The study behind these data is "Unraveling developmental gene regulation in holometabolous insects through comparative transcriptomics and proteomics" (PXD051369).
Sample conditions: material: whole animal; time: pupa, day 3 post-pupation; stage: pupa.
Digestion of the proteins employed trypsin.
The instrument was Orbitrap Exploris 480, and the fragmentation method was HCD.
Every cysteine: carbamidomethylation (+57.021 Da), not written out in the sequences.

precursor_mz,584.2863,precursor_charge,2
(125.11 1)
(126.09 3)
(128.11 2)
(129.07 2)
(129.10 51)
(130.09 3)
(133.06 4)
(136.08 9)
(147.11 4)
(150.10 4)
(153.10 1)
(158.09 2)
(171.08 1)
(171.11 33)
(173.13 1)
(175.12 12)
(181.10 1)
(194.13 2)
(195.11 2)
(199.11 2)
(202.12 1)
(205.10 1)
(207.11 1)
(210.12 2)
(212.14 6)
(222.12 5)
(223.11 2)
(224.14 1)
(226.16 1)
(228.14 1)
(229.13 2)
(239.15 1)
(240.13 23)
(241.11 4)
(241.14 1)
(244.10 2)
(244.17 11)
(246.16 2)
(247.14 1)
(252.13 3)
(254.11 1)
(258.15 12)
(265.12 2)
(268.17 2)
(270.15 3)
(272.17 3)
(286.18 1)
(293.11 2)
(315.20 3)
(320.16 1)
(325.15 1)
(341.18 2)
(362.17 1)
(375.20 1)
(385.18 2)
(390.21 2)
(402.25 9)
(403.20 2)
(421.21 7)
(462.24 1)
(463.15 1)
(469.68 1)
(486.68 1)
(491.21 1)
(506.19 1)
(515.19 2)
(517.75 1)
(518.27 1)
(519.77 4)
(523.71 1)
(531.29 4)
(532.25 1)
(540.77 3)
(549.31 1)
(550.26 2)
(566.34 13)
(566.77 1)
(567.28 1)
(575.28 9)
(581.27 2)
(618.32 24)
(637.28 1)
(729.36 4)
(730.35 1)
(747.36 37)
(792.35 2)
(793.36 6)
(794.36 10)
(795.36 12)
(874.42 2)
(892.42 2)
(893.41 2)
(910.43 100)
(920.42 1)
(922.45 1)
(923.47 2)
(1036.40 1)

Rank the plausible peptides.
- [Acetyl]-SKYESEGVAR	99%

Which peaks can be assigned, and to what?
imm Y at 136.08 | y1-NH3 at 158.09 | VA internal at 171.11 | y1 at 175.12 | GVA internal at 228.14 | y2-NH3 at 229.13 | b2-H2O at 240.13 | y2 at 246.16 | b2 at 258.15 | YE-CO internal at 265.12 | YE internal at 293.11 | y4 at 402.25 | b3-H2O at 403.20 | b3 at 421.21 | y9++ at 519.77 | y5 at 531.29 | b4 at 550.26 | p-H2O++ at 575.28 | y6 at 618.32 | b5 at 637.28 | y7-H2O at 729.36 | y7 at 747.36 | y8-H2O at 892.42 | y8 at 910.43

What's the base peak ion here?
m/z 910.43 represents y8, namely the last 8 residues (YESEGVAR), charge 1+.

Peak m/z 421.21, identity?
The peak at m/z 421.21 is b3: the first 3 residues (SKY), charge 1+.